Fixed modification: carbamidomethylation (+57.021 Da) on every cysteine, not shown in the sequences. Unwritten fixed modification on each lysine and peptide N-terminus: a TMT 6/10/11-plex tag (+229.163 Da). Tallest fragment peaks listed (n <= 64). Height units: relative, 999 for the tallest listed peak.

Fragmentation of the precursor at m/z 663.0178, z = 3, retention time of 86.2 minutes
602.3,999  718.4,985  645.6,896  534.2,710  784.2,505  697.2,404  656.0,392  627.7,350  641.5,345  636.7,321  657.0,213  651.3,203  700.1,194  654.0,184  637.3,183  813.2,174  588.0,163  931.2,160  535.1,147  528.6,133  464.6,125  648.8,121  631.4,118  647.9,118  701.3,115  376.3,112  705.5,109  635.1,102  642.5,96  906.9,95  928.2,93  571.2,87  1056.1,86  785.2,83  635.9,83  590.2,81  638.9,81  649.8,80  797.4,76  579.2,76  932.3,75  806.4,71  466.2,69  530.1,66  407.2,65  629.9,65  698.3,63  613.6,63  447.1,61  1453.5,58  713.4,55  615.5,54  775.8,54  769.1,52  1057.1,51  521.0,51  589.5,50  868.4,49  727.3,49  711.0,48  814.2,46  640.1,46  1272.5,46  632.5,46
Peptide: EVIEIDQFSYPVYR
Reliability: 0.99
Theoretical neutral mass: 1986.0301 Da; Mass error: +0.7 ppm; Protein: RCC1 and BTB domain-containing protein 1 (Rcbtb1, Q6NXM2); Species: Mus musculus
Peak labels:
464.6,b6^2+
466.2,y7^2+
521.0,y8-18^2+
528.6,b7^2+
530.1,y8^2+
534.2,y4
535.1,y4 isotope
571.2,b3
588.0,y9^2+
602.3,b8^2+
635.1,y10-18^2+
636.7,b9-18^2+
645.6,b9^2+
697.2,y5
698.3,y5 isotope
700.1,b4
701.3,b4 isotope
718.4,b10-18^2+
727.3,b10^2+
775.8,b11^2+
784.2,y6
785.2,y6 isotope
813.2,b5
814.2,b5 isotope
906.9,b13^2+
928.2,b6
931.2,y7
932.3,y7 isotope
1056.1,b7
1057.1,b7 isotope
1272.5,b9-18
1453.5,b10

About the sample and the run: Organism: Mus musculus. Enzyme used for proteolysis: trypsin. Precursors were fragmented using CID. Fragment m/z values are accurate only to about 0.5.